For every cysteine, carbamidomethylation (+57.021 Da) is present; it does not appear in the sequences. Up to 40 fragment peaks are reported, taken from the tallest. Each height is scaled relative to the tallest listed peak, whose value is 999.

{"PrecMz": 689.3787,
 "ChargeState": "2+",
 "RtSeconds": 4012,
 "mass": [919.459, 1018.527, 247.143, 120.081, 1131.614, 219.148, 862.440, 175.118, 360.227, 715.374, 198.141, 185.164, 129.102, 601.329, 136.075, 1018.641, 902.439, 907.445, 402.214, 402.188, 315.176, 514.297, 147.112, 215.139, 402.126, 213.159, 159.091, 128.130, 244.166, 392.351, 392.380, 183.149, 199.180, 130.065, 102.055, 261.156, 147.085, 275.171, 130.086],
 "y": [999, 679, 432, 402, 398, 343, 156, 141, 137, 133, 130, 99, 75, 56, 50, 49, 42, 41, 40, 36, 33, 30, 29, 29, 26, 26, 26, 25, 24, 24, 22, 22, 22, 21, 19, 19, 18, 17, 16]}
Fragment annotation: 175.118 y1 +R; 514.297 y4 +PLE; 601.329 y5 +S; 715.374 y6 +N; 862.440 y7 +F; 919.459 y8 +G; 1018.527 y9 +V; 1131.614 y10 +I; 247.143 b2 +FV; 360.227 b3 +I; 902.439 y8-NH3; 219.148 a2; 185.164 internal VI-CO; 213.159 internal VI; 102.055 Imm-E; 120.081 Imm-F
First choice: FVIVGFNSPLER [0.99]
Monoisotopic mass: 1376.7452 Da
Error: -1.7 ppm
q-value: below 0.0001
Source protein: Glucosidase II subunit alpha (G4M039)
Protein's organism: Schistosoma mansoni
Neutral mass: 1376.743 Da

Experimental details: Sample species: Schistosoma mansoni. Sample conditions: material: esophageal fragment of adult worm; time: adult, 45 days after mouse infection. Digestion protease: trypsin. Spectra were acquired on Q Exactive HF.